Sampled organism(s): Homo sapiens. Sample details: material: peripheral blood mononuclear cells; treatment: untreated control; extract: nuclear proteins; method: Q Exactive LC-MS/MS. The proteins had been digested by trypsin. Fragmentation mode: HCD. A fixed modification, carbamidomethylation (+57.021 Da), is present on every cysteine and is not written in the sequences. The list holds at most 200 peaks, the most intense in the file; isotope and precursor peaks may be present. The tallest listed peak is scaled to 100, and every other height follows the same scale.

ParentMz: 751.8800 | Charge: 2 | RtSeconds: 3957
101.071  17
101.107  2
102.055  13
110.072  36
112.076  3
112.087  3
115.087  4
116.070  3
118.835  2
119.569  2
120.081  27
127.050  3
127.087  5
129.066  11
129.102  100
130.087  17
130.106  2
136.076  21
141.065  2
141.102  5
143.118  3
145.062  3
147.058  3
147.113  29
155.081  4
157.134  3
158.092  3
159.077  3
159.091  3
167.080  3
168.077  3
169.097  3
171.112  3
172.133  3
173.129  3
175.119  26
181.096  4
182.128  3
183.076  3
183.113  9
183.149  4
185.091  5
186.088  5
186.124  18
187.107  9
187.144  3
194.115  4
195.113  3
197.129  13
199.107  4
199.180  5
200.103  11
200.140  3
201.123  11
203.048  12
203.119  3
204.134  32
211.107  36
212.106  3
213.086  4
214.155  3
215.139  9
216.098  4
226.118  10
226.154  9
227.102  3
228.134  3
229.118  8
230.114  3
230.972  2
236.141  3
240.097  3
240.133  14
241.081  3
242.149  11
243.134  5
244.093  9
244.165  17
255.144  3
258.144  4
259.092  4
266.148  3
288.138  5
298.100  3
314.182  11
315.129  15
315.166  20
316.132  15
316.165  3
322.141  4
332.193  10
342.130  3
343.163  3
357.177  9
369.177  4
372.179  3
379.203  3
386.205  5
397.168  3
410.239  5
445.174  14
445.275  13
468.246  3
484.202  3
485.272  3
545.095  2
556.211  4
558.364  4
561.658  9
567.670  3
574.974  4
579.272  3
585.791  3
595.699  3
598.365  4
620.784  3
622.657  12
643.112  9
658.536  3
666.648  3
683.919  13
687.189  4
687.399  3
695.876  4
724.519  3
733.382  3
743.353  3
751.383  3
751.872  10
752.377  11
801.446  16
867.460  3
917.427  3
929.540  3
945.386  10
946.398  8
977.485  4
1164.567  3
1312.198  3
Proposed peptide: [Acetyl]-CLEEKNEILQGK
Confidence: 99%
Calculated mass: 1501.7446 Da
Mass error: +0.5 ppm
Share of listed intensity explained: 38%
From protein: Nuclear mitotic apparatus protein 1 (NUMA1, Q14980)
Organism: Homo sapiens
Neutral mass: 1501.745 Da
Residues the ladder does not order: none
What each peak is: 101.07 [imm Q], 101.11 [imm K], 102.06 [imm E], 129.10 [y1-H2O], 130.09 [y1-NH3], 130.11 [y1-H2O isotope], 147.11 [y1], 186.12 [y2-H2O], 187.11 [y2-NH3], 203.05 [b1], 204.13 [y2], 288.14 [a2], 314.18 [y3-H2O], 315.17 [y3-NH3], 316.13 [b2], 332.19 [y3], 357.18 [int NEI], 372.18 [int LEE], 445.17 [b3], 445.28 [y4], 485.27 [int KNEI], 556.21 [b4-H2O], 558.36 [y5], 687.40 [y6], 801.45 [y7], 929.54 [y8], 945.39 [b7], 946.40 [b7 isotope]